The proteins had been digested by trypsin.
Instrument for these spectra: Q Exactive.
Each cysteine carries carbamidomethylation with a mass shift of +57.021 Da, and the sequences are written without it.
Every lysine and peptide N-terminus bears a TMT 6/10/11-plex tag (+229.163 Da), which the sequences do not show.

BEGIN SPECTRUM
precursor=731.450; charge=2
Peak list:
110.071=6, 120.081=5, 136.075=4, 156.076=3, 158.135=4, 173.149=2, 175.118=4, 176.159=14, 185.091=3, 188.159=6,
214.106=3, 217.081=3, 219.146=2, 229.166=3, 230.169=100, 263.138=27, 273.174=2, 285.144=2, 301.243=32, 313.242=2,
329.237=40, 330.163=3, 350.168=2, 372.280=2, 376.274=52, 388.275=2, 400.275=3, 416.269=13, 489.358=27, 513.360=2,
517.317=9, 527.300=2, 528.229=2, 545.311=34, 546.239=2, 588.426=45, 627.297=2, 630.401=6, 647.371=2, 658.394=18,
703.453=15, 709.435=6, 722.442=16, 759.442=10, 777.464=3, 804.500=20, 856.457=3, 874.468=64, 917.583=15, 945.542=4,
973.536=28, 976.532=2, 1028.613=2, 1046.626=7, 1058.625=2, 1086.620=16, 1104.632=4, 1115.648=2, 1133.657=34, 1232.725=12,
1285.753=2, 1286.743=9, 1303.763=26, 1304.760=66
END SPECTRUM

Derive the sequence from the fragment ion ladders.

Since the precursor at m/z 731.450 has charge 2+, its neutral mass is 1460.885 Da.

The y ladder begins at 19.018 (water plus a proton) and is read from the C-terminus:
y1 376.274: +357.256 = K(+229.16)
y2 489.358: +113.084 = L/I
y3 588.426: +99.068 = V
y4 703.453: +115.027 = D
y5 804.500: +101.047 = T
y6 917.583: +113.083 = L/I
y7 1046.626: +129.043 = E
y8 1133.657: +87.031 = S
Interval from the last y ion to the full peptide (MH+): 328.24 = V with the terminal +229.16

With a proton (1.007) as the starting point, the b ladder from the N-terminus reads:
b1 329.237: +328.230 = V with the terminal +229.16
b2 416.269: +87.032 = S
b3 545.311: +129.042 = E
b4 658.394: +113.083 = L/I
b5 759.442: +101.048 = T
b6 874.468: +115.026 = D
b7 973.536: +99.068 = V
b8 1086.620: +113.084 = L/I
Gap from the last b ion to MH+ - H2O: 357.26 = K(+229.16)

The sequence assigned to this spectrum is VSELTDVLK, and its computed mass is 1460.886 Da. These steps cannot tell L from I.

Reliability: secure
Peak labels:
230.17,intact tag
874.47,b6
376.27,y1
588.43,y3
329.24,b1
1133.66,y8
545.31,b3
301.24,a1
973.54,b7
489.36,y2
804.50,y5
658.39,b4
722.44,precursor-H2O++
1086.62,b8
917.58,y6
703.45,y4
416.27,b2
759.44,b5
517.32,a3
1046.63,y7
630.40,a4
945.54,a7
856.46,b6-H2O
217.08,int SE
330.16,int SEL
388.28,a2
527.30,b3-H2O
1115.65,y8-H2O
1028.61,y7-H2O
1058.63,a8